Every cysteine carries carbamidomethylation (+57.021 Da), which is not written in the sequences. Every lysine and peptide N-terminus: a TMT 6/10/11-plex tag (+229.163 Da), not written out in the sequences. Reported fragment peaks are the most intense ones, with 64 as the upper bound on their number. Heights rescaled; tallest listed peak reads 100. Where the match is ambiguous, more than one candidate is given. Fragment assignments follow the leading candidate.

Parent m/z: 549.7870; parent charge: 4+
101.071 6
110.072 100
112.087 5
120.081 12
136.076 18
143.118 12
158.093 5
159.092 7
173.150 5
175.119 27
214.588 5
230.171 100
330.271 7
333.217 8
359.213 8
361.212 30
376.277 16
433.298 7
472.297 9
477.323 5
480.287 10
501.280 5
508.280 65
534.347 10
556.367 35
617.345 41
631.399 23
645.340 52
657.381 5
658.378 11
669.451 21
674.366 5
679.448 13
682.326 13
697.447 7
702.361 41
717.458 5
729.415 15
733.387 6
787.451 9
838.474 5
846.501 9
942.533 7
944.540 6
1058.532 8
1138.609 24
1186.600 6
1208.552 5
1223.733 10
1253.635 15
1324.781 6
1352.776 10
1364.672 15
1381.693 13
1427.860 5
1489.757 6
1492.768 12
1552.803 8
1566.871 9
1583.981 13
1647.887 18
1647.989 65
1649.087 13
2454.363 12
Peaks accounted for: 175.12: y1; 717.46: y4; 846.50: y5; 1138.61: y7; 1253.64: y8; 1381.69: y9; 361.21: b1; 508.28: b2; 645.34: b3; 702.36: b4; 1058.53: b7; 158.09: y1-NH3; 1364.67: y9-NH3; 333.22: a1; 480.29: a2; 617.35: a3; 674.37: a4; 101.07: imm. Q; 110.07: imm. H; 112.09: imm. R-NH3; 120.08: imm. F; 136.08: imm. Y; 230.17: intact tag
Leading candidate: MFHGIQDYEENKAR (99%)
Modifications: only the fixed ones
Mass error: -0.5 ppm
Explained intensity: 57%
Backbone bonds with an ion: 10 of 13
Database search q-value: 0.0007
Protein: Phytanoyl-CoA dioxygenase, peroxisomal (PHYH, O14832)
Species: Homo sapiens
Measured neutral mass: 2195.119 Da
Order taken from the database: Y8-E9, N11-A13

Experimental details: The biological material was derived from Homo sapiens. Conditions of this sample: strain: iPSC line with NKX2-1 GFP and SFTPC tdTomato reporters; material: iPSC-derived alveolar epithelial type 2 cells; genotype: doxycycline-inducible KRAS G12D in AAVS1; extract: whole proteome; tmt mix: doxycycline vs vehicle. Digestion: trypsin. Measurements were performed with Q Exactive HF-X as the instrument. These are deconvoluted peaks, so an ion of higher charge, the precursor included, can appear at its 1+ m/z.